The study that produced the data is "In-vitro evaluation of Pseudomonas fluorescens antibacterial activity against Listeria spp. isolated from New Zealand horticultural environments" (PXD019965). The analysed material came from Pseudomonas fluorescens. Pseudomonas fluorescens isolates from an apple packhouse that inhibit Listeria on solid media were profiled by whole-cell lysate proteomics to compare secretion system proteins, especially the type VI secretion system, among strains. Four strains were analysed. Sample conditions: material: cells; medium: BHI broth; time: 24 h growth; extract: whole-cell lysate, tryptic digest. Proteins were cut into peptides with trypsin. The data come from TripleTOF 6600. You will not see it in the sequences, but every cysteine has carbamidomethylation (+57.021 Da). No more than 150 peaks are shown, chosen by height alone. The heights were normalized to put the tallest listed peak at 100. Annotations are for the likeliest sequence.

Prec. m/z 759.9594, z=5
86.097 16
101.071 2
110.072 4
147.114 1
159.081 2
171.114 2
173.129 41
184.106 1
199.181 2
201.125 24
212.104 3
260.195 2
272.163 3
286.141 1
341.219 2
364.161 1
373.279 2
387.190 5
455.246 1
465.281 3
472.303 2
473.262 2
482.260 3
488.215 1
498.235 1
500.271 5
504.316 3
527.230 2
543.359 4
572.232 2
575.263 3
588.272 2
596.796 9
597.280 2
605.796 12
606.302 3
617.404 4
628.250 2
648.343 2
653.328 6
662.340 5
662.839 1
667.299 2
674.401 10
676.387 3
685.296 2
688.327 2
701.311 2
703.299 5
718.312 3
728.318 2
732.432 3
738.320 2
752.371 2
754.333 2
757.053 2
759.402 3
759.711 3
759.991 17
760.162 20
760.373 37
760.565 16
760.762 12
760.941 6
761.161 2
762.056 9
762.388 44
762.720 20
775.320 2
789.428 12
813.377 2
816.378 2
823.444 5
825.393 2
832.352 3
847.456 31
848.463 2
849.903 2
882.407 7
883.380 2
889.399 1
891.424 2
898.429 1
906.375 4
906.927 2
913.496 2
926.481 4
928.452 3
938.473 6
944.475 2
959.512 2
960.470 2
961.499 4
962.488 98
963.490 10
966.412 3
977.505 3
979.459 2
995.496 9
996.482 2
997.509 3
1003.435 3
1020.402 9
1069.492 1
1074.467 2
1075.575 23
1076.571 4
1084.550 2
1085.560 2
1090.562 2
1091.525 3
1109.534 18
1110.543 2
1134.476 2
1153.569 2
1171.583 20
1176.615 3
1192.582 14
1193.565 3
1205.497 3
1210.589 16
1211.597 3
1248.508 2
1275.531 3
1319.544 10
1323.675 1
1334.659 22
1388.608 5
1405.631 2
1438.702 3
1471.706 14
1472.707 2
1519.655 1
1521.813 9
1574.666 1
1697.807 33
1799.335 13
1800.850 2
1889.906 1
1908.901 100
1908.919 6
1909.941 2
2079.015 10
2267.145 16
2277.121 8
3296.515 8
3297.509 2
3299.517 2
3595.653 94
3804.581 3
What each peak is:
- y5, 543.359
- y6, 674.401
- y7, 789.428
- y8, 926.481
- y9, 997.509
- y10, 1084.550
- y11, 1171.583
- y12, 1334.659
- y13, 1471.706
- y15, 1697.807
- y17, 1908.901
- y19, 2079.015
- y21, 2277.121
- y30, 3296.515
- y33, 3595.653
- b2, 201.125
- b3, 272.163
- b4, 387.190
- b5, 500.271
- b7, 688.327
- b13, 1405.631
- b14, 1519.655
- y11-H2O, 1153.569
- b5-H2O, 482.260
- b13-NH3, 1388.608
- a2, 173.129
- internal VA, 171.114
- internal NP-CO, 184.106
- internal NP, 212.104
- internal VAD, 286.141
- internal PEH, 364.161
- internal PNPEHY, 738.320
- immonium L/I, 86.097
- immonium H, 110.072
- y10 isotope, 1085.560
- y13 isotope, 1472.707
- y30 isotope, 3297.509
Possible sequences:
* TVADLGMTNSHFMNPTGLPNPEHYSSAHDMAILAR (70%)
* TVADLGMTNSHFMNPTGLPNPEHYSSAHDMALLAR (25%)
The I/L forms fit the peaks equally well.